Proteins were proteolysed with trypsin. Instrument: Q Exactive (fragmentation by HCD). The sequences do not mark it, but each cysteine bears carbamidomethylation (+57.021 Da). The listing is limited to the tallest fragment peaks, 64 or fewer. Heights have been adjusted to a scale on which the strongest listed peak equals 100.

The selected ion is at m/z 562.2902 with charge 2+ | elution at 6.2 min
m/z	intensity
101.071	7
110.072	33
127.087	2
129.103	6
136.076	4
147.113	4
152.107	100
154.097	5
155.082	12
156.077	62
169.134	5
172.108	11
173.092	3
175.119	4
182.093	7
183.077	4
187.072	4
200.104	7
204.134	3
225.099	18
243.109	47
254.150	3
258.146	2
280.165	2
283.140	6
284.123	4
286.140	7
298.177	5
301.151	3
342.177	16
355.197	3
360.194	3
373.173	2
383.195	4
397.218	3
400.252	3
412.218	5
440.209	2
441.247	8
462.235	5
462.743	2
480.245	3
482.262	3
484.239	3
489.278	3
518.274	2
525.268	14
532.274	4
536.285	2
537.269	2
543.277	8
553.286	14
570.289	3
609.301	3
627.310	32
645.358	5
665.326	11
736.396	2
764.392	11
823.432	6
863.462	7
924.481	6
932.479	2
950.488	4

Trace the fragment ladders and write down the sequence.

The precursor m/z of 562.2902 at charge 2+ translates to a neutral mass of 1122.566 Da.

y fragments, read from the C-terminus, starting with one water and one proton (19.018):
y1 156.077: +137.059 = H
y2 243.109: +87.032 = S
y3 342.177: +99.068 = V
y4 441.247: +99.070 = V
y5 570.289: +129.042 = E
y6 627.310: +57.021 = G
y 823.432: +196.122 = tentatively P + V, order unknown
y 924.481: +101.049 = T
Intact peptide (MH+) less the final y ion: 199.09 = tentatively A + Q, order unknown

b series, reading in from the N-terminus, initial value a proton (1.007):
b2 200.104: +199.097 = tentatively A + Q, order unknown
b3 301.151: +101.047 = T

The steps fix <199.097>T<196.122>GEVVSH, where a mass stands for residues that they leave open.

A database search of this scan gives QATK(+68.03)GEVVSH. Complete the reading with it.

Gap 199.097 -> QA (199.096)
Gap 196.122 -> K(+68.03) (196.121)
Total: 1122.567 Da calculated, 1122.566 Da from the precursor.

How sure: 90%
Peak assignments:
ion	m/z
y1 +H	156.08
y2 +S	243.11
y3 +V	342.18
y4 +V	441.25
y5 +E	570.29
y6 +G	627.31
y7 +K(+68.03)	823.43
y7 2+	412.22
y8 +T	924.48
y8 2+	462.74
b2 +QA	200.10
b3 +T	301.15
y2-H2O	225.10
y6-H2O	609.30
b2-H2O	182.09
b2-NH3	183.08
b3-H2O	283.14
b3-NH3	284.12
b4-NH3	480.25
b5-H2O	536.29
b5-NH3	537.27
b6-H2O	665.33
b7-H2O	764.39
b7-NH3 2+	383.20
b8-H2O	863.46
b9-H2O	950.49
a1	101.07
a2	172.11
precursor-H2O 2+	553.29
AT-H2O internal	155.08
AT internal	173.09
GE internal	187.07
K(+68.03)G internal	254.15
TK(+68.03)-H2O internal	280.17
GEV internal	286.14
TK(+68.03) internal	298.18
TK(+68.03)G internal	355.20
K(+68.03)GEV internal	482.26
TK(+68.03)GE internal	484.24
immonium H	110.07